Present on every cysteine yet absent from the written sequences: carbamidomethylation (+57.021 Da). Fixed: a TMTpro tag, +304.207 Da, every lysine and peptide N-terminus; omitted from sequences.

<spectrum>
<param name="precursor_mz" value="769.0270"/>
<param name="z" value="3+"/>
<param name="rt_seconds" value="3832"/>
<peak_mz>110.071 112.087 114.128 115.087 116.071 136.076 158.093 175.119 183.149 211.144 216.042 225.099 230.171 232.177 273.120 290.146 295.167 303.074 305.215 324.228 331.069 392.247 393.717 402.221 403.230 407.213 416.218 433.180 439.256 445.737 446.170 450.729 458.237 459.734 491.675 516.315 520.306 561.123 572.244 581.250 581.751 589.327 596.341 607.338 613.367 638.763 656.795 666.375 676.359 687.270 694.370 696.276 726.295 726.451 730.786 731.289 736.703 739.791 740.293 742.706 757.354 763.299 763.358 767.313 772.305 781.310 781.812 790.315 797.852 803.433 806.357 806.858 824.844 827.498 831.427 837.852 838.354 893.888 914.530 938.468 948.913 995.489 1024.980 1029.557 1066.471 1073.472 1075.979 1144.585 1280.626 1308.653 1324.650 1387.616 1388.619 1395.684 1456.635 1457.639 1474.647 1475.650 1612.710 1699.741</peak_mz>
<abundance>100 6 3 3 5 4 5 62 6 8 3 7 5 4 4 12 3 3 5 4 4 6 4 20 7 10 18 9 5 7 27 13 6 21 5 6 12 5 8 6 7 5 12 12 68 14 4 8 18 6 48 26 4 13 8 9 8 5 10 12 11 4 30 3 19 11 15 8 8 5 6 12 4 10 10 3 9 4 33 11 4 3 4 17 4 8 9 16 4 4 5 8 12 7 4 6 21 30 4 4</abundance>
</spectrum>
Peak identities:
mz,ion
175.119,y1
290.146,y2
403.230,y3
516.315,y4
613.367,y5
726.451,y6
827.498,y7
914.530,y8
1029.557,y9
1144.585,y10
1387.616,y11
1474.647,y12
806.357,y13²⁺
392.247,b1
520.306,b2
607.338,b3
694.370,b4
831.427,b5
416.218,b5²⁺
459.734,b6²⁺
581.250,b7²⁺
638.763,b8²⁺
696.276,b9²⁺
739.791,b10²⁺
790.315,b11²⁺
158.093,y1-NH3
273.120,y2-NH3
596.341,y5-NH3
1456.635,y12-H2O
948.913,y16-NH3²⁺
589.327,b3-H2O
676.359,b4-H2O
407.213,b5-H2O²⁺
450.729,b6-H2O²⁺
572.244,b7-H2O²⁺
687.270,b9-H2O²⁺
730.786,b10-H2O²⁺
781.310,b11-H2O²⁺
837.852,b12-H2O²⁺
666.375,a4
803.433,a5
763.358,precursor-NH3³⁺
183.149,internal LP-CO
211.144,internal LP
225.099,internal SH
303.074,internal SY[+79.9663]-CO
324.228,internal LPL
331.069,internal SY[+79.9663]
439.256,internal PLID
561.123,internal SY[+79.9663]DD
110.071,immonium H
112.087,immonium R-NH3
136.076,immonium Y
216.042,immonium Y(ph)
305.215,cleaved tag
581.751,b7²⁺ 13C
731.289,b10-H2O²⁺ 13C
781.812,b11-H2O²⁺ 13C
1388.619,y11 13C
1457.639,y12-H2O 13C
1475.650,y12 13C
Candidate: SQSSHSY[+79.9663]DDSTLPLIDR (very high, 99%)
PTMs: phosphorylation on Y7 | Theoretical neutral mass: 2304.0596 Da | Error: -0.2 ppm | Cleavages seen: 16 of 16 | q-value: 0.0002 | From protein: Catenin delta-1 (CTNND1, O60716) | Protein positions: 859-875 | Taxon: Homo sapiens | Residues the ladder does not order: none

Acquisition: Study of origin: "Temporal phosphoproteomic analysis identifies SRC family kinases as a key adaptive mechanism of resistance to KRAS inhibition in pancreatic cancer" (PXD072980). The sample was prepared from Homo sapiens. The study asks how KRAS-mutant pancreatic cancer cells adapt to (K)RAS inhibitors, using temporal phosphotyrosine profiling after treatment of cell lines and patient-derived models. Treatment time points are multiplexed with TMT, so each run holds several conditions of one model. Experimental condition: material: pancreatic cancer cells. The enzyme used for digestion was trypsin. Tandem mass spectra were obtained on Orbitrap Exploris 480 by means of HCD fragmentation.